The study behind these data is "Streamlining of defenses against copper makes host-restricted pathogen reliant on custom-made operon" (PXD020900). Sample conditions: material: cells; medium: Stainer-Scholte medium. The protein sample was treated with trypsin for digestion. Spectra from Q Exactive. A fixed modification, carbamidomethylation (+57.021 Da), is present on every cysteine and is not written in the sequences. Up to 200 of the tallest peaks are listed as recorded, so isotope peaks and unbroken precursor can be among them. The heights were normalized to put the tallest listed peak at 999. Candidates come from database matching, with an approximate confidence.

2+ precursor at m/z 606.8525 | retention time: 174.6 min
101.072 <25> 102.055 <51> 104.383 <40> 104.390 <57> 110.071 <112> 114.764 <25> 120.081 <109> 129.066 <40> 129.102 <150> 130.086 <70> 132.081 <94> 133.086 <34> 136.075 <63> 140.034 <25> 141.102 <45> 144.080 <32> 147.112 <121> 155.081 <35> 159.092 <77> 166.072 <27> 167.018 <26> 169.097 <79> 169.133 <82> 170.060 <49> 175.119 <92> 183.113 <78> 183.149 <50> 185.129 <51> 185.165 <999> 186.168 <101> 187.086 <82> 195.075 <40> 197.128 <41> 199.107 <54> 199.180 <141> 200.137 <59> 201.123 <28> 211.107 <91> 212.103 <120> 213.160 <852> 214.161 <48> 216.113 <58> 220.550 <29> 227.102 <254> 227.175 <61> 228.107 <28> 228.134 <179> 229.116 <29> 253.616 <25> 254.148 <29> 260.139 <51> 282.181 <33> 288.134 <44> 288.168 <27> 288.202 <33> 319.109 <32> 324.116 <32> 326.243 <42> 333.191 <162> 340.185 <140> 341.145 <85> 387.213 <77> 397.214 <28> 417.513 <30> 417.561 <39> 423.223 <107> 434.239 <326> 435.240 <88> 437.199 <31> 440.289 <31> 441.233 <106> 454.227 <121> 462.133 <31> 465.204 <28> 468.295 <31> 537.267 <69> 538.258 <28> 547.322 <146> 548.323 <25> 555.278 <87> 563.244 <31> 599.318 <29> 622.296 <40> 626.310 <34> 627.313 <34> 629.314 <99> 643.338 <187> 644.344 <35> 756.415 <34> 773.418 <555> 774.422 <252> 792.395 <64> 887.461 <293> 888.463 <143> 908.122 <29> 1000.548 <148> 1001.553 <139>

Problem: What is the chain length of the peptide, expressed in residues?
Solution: Its length is 10 residues.

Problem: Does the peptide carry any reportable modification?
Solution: No, there is none to report.

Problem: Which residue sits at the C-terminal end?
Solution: It is lysine (K).

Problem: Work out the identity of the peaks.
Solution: {"147.11": "y(1) +K", "333.19": "y(2) +W", "434.24": "y(3) +T", "547.32": "y(4) +I", "773.42": "y(6) +PE", "387.21": "y(6)²⁺", "887.46": "y(7) +N", "1000.55": "y(8) +I", "213.16": "b(2) +VL", "326.24": "b(3) +I", "440.29": "b(4) +N", "129.10": "y(1)-H2O", "130.09": "y(1)-NH3", "185.17": "a(2)", "199.11": "int(PE-CO)", "199.18": "int(LI-CO)", "200.14": "int(IN-CO)", "212.10": "int(NP)", "227.10": "int(PE)", "227.18": "int(LI)", "228.13": "int(IN)", "260.14": "int(TW-CO)", "288.13": "int(TW)", "340.19": "int(PEI)", "341.15": "int(NPE)", "441.23": "int(PEIT)", "454.23": "int(INPE)", "627.31": "int(PEITW)", "102.06": "imm E", "159.09": "imm W", "186.17": "a(2) iso1", "214.16": "b(2) iso1", "228.11": "int(PE) iso1", "435.24": "y(3) iso1", "548.32": "y(4) iso1", "774.42": "y(6) iso1", "888.46": "y(7) iso1", "1001.55": "y(8) iso1"}

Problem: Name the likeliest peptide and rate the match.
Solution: VLINPEITWK 0.99